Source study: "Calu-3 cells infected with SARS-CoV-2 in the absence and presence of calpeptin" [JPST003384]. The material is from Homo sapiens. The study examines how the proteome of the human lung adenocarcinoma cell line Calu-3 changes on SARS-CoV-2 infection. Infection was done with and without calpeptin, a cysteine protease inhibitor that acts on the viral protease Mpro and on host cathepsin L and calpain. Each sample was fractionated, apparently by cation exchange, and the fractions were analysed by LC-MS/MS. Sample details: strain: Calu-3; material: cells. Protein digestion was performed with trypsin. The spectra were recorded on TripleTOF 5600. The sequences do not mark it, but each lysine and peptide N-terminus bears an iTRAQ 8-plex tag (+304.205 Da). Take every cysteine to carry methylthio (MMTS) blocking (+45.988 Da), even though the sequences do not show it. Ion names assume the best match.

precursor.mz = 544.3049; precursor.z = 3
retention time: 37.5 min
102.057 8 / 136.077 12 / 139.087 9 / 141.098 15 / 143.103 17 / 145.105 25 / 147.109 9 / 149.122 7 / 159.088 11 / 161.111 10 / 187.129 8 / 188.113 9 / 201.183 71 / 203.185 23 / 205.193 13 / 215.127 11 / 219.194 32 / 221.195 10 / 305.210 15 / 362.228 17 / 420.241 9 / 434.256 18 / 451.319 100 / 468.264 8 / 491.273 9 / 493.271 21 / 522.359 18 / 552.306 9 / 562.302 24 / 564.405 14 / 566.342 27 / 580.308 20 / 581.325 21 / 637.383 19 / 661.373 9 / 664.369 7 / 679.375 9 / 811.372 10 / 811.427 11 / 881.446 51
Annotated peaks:
- 451.319: y1
- 566.342: y2
- 637.383: y3
- 362.228: b1
- 493.271: b2
- 580.308: b3
- 679.375: b4
- 881.446: b6
- 562.302: b3-H2O
- 661.373: b4-H2O
- 552.306: a3
Peptide call: GMSVSDLADK
P(correct): 0.99
Other candidates: none close
Modifications: only the fixed ones; Cleavages seen: 8 of 9; From protein: MICOS complex subunit MIC60 (IMMT, Q16891); Location: 386-395; Protein's organism: Homo sapiens; Measured neutral mass: 1629.893 Da